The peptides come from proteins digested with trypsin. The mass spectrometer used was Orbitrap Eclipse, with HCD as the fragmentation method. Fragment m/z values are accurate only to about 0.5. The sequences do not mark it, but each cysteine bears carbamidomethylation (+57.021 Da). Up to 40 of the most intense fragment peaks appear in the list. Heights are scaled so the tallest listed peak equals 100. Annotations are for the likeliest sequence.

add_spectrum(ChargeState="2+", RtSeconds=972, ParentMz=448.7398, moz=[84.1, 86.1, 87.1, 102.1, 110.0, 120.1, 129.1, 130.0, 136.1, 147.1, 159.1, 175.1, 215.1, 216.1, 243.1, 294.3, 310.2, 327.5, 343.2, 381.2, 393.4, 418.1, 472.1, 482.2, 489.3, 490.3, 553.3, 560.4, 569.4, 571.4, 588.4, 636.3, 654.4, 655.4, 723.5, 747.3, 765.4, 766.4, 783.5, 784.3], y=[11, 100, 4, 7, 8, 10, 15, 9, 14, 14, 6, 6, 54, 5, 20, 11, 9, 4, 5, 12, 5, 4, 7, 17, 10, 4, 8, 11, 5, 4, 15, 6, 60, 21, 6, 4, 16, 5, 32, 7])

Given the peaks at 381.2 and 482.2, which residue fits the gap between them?
The spacing comes out at 101.0. That corresponds to threonine (T), residue mass 101.0.

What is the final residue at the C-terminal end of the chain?
Lysine, symbol K.

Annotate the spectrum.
{"immonium F": 120.1, "y1-H2O": 129.1, "y1": 147.1, "a2": 215.1, "b2": 243.1, "y2": 294.3, "y3": 381.2, "y4": 482.2, "y5": 553.3, "y6-H2O": 636.3, "y6": 654.4, "y6 iso1": 655.4, "y7-H2O": 765.4, "y7": 783.5, "y7 iso1": 784.3}

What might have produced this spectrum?
IETATSFK, firm